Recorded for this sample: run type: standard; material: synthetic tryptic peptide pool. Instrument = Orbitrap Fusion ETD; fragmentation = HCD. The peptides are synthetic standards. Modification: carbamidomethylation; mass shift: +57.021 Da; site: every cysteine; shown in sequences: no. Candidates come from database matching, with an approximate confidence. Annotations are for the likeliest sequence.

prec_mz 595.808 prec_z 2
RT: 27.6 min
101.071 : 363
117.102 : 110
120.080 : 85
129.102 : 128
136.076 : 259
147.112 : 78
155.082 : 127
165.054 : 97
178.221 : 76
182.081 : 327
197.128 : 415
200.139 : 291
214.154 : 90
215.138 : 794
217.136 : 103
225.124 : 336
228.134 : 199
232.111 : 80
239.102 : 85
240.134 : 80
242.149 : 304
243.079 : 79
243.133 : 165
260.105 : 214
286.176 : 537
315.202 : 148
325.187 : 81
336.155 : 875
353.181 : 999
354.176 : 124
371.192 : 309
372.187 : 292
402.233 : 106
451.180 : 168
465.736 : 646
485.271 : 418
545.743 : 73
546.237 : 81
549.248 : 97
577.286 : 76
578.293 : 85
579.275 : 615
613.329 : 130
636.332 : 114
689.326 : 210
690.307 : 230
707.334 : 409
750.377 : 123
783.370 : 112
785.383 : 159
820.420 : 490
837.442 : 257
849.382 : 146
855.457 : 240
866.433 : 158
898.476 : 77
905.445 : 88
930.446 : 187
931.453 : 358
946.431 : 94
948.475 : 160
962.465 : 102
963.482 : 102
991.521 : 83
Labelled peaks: 101.071 is Imm-Q, 136.076 is Imm-Y, 155.082 is internal-PG, 182.081 is y1, 214.154 is internal-IQ-CO, 215.138 is a2, 225.124 is b2-H2O, 239.102 is y2, 242.149 is internal-IQ, 243.133 is b2, 336.155 is y3, 353.181 is b3-H2O, 354.176 is y6(2+), 371.192 is b3, 372.187 is internal-QKD, 451.180 is y4, 465.736 is y8-H2O(2+), 485.271 is internal-LQKD, 579.275 is y5, 689.326 is y6-H2O, 690.307 is y6-NH3, 707.334 is y6, 820.420 is y7, 837.442 is b7-H2O, 855.457 is b7, 931.453 is y8-NH3, 948.475 is y8, 991.521 is b9-H2O
Possible identities:
#1 EIQLQKDPGY, probability 0.99
Elemental formula: C53H83N13O18
Cleavage: one end was not made by the enzyme
Stretches of unproven order: E1-I2